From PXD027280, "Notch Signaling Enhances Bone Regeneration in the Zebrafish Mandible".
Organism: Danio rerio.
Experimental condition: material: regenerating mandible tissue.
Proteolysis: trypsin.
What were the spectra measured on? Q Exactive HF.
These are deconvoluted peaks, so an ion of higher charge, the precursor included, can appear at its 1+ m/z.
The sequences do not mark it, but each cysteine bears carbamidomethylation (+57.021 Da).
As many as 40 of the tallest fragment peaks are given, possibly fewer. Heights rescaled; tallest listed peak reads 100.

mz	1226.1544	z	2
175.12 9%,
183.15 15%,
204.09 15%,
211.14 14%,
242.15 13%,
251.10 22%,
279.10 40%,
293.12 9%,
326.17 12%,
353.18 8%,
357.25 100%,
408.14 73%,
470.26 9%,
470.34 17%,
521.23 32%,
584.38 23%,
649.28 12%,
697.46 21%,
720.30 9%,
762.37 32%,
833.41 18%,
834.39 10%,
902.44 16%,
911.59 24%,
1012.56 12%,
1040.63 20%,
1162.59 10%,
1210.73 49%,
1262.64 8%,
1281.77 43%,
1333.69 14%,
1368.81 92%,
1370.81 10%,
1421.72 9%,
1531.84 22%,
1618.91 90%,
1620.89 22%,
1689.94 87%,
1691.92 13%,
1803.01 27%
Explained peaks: internal IP-28 (183.15); internal IP (211.14); internal LQ (242.15); a2 (251.10); b2 (279.10); internal YE (293.12); y3 (357.25); b3 (408.14); y4 (470.34); b4 (521.23); y5 (584.38); b5 (649.28); y6 (697.46); b6 (762.37); b7 (833.41); b8-18 (902.44); y8 (911.59); y9 (1040.63); y11 (1210.73); y12 (1281.77); y13 (1368.81); y15 (1618.91); y16 (1689.94)
Possible sequences: {"DYELQLASYSAGLETLLNIPIK": "very high, 99%"}
Modifications: none; Calculated mass: 2450.2945 Da; Error: -0.1 ppm; Matched intensity: 80%; Source protein: Desmoplakin-A (dspa, A0A8M2BID5); Precursor neutral mass: 2450.294 Da